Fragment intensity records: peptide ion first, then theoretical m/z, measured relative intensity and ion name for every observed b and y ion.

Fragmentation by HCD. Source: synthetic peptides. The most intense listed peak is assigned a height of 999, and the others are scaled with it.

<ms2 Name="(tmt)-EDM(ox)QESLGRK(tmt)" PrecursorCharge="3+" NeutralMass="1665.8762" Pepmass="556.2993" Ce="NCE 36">
<masses>359.213 376.276 395.261 474.240 523.811 597.329 749.334</masses>
<heights>143 428 999 856 285 285 143</heights>
<ion>"b1" "y1" "y5++" "b2" "y7++" "y8++" "b4"</ion>
</ms2>

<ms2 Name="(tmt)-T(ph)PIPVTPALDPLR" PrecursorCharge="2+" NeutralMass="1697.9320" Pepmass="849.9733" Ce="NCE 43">
<masses>175.119 288.203 385.256 411.184 500.283 621.321 781.457 882.504 1078.625 1288.762</masses>
<heights>270 20 999 110 10 20 50 20 110 60</heights>
<ion>"y1" "y2" "y3" "b1" "y4" "b3" "y7" "y8" "y10" "y12"</ion>
</ms2>

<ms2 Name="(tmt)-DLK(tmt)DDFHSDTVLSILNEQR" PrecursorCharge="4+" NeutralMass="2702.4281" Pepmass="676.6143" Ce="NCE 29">
<masses>175.119 303.178 432.220 443.912 465.787 472.922 511.265 523.300 544.947 546.263 577.970 596.834 615.665 644.675 659.347 665.364 766.393 772.431 816.917 859.463 866.451 922.993 966.509 972.547 1045.593 1071.616 1172.663 1287.690</masses>
<heights>185 136 49 185 74 136 666 419 777 407 456 333 210 148 654 259 136 345 99 999 160 123 74 715 62 111 136 62</heights>
<ion>"y1" "y2" "y3" "b7+++" "b4++" "b8+++" "b9+++" "b5++" "b10+++" "y4" "b11+++" "b6++" "b12+++" "b13+++" "y5" "b7++" "b9++" "y6" "b10++" "y7" "b11++" "b12++" "b13++" "y8" "b5" "y9" "y10" "y11"</ion>
</ms2>

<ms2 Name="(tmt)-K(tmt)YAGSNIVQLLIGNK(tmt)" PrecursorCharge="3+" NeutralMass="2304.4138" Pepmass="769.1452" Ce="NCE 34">
<masses>376.276 411.268 483.295 490.319 540.316 547.340 587.428 596.858 646.392 660.424 710.422 766.964 773.508 823.506 880.048 886.592 1014.651 1079.625 1113.719 1192.709 1291.777</masses>
<heights>60 10 20 90 330 569 10 460 490 420 999 589 250 190 40 100 70 20 30 20 30</heights>
<ion>"y1" "b3++" "b5++" "y2" "b6++" "y3" "b1" "b7++" "b8++" "y4" "b9++" "b10++" "y5" "b11++" "b12++" "y6" "y7" "b6" "y8" "b7" "b8"</ion>
</ms2>

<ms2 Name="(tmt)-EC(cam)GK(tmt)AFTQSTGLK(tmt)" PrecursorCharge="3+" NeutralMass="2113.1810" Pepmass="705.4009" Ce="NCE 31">
<masses>359.213 376.276 467.265 489.360 502.784 519.243 546.381 576.318 626.842 647.429 690.871 734.387 734.461 784.911 798.480 813.422 862.520 869.964 878.495 933.523 963.567 1110.636 1181.673</masses>
<heights>310 819 290 160 420 140 599 839 809 470 999 320 460 509 250 440 350 609 709 120 490 280 130</heights>
<ion>"b1" "y1" "b4++" "y2" "b5++" "b2" "y3" "b6++" "b7++" "y4" "b8++" "b9++" "y5" "b10++" "y11++" "b11++" "y6" "b12++" "y12++" "b4" "y7" "y8" "y9"</ion>
</ms2>

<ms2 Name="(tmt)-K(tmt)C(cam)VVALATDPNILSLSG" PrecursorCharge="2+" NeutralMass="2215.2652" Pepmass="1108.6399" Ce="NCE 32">
<masses>163.071 276.155 476.271 587.428 651.404 708.918 747.459 757.444 800.451 814.466 846.527 871.008 927.550 945.596 971.066 1016.633 1129.717 1200.754 1301.802 1416.828</masses>
<heights>20 20 10 50 110 999 20 50 80 470 60 230 40 90 20 100 110 90 50 190</heights>
<ion>"y2" "y3" "y5" "b1" "b8++" "b9++" "b2" "b10++" "y8" "b11++" "b3" "b12++" "b13++" "b4" "b14++" "b5" "b6" "b7" "b8" "b9"</ion>
</ms2>

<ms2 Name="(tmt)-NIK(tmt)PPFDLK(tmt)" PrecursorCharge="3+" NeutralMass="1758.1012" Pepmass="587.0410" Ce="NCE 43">
<masses>344.213 376.276 407.781 424.758 456.308 457.297 473.284 489.360 578.368 604.387 635.882 651.913 708.455 751.455 814.555 848.508 945.561 1270.756</masses>
<heights>999 490 689 60 180 480 190 919 50 230 400 90 30 110 120 310 699 20</heights>
<ion>"b1" "y1" "b3++" "y5++" "b4++" "b2" "y6++" "y2" "b6++" "y3" "b7++" "y7++" "y8++" "y4" "b3" "y5" "y6" "b7"</ion>
</ms2>

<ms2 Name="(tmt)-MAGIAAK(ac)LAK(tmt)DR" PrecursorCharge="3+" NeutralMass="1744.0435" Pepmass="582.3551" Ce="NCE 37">
<masses>175.119 290.146 324.206 359.724 361.211 416.266 432.248 457.770 489.269 501.319 536.837 572.356 602.353 628.898 647.404 657.409 673.390 692.927 718.441 728.460 744.428 785.973 831.525 914.533 1001.630 1027.617 1072.668 1098.654 1143.705 1256.789 1313.810</masses>
<heights>999 60 10 70 270 90 140 50 220 50 90 160 310 50 40 210 250 410 120 50 200 609 90 110 60 30 60 20 80 10 20</heights>
<ion>"y1" "y2" "y3++" "y4++" "b1" "y5++" "b2" "b7++" "b3" "y6++" "y7++" "y8++" "b4" "y9++" "y3" "y10++" "b5" "y11++" "y4" "b10++" "b6" "b11++" "y5" "b7" "y6" "b8" "y7" "b9" "y8" "y9" "y10"</ion>
</ms2>

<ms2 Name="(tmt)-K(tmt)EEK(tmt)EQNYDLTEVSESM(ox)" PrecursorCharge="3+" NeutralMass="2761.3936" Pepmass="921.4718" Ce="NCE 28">
<masses>166.053 253.085 358.739 382.128 423.260 469.160 568.228 587.428 601.889 666.411 697.271 716.471 730.440 787.461 798.319 845.513 868.993 911.403 926.506 983.048 1033.572 1098.094 1147.628 1191.144 1255.665 1299.181</masses>
<heights>470 999 20 80 10 280 90 30 30 70 30 20 50 90 30 20 90 20 500 200 190 639 509 190 290 90</heights>
<ion>"y1" "y2" "b2++" "y3" "b3++" "y4" "y5" "b1" "b4++" "b5++" "y6" "b2" "b6++" "b7++" "y7" "b3" "b8++" "y8" "b9++" "b10++" "b11++" "b12++" "b13++" "b14++" "b15++" "b16++"</ion>
</ms2>